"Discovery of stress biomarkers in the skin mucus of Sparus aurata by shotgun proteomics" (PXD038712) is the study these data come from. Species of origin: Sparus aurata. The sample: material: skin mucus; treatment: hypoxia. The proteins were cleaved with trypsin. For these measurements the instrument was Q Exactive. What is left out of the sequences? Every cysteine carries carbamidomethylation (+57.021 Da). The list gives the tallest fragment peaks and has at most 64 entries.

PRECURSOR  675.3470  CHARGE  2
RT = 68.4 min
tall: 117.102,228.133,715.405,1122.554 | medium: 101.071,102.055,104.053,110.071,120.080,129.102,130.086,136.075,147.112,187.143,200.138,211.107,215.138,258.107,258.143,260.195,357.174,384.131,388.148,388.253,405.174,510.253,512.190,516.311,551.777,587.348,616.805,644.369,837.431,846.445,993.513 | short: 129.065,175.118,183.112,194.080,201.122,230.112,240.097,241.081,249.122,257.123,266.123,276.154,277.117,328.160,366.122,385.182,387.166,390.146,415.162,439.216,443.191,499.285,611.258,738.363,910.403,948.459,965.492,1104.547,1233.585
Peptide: VQEFMAGAQGALK 99%
Monoisotopic mass: 1348.6809 Da | Cleavages seen: 10 of 12 | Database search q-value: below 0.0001 | Protein: Translationally-controlled tumor protein homolog (TPT1, A0A671WRH3) | Residues: 109-121 | Observed mass: 1348.679 Da | Residues the ladder does not order: V1-Q2, G10-A11
Interpreted peaks: 147.112 = y1 | 260.195 = y2 | 388.253 = y4 | 516.311 = y5 | 587.348 = y6 | 644.369 = y7 | 715.405 = y8 | 846.445 = y9 | 993.513 = y10 | 1122.554 = y11 | 228.133 = b2 | 357.174 = b3 | 129.102 = y1-H2O | 130.086 = y1-NH3 | 499.285 = y5-NH3 | 1104.547 = y11-H2O | 1233.585 = y12-NH3 | 616.805 = y12-H2O^2 | 211.107 = b2-NH3 | 200.138 = a2 | 129.065 = int AG | 230.112 = int QE-CO | 240.097 = int QE-H2O | 249.122 = int EF-CO | 257.123 = int GAQ | 258.107 = int QE | 277.117 = int EF | 328.160 = int AGAQ | 387.166 = int QEF-H2O | 405.174 = int QEF | 101.071 = imm. Q | 102.055 = imm. E | 104.053 = imm. M | 120.080 = imm. F
Likely also present: DMHQVLDAYEK (2+, m/z 674.81): 276.154 = y2 | 384.131 = b3 | 439.216 = y3 | 510.253 = y4 | 512.190 = b4 | 611.258 = b5 | 738.363 = y6 | 837.431 = y7 | 910.403 = b8 | 965.492 = y8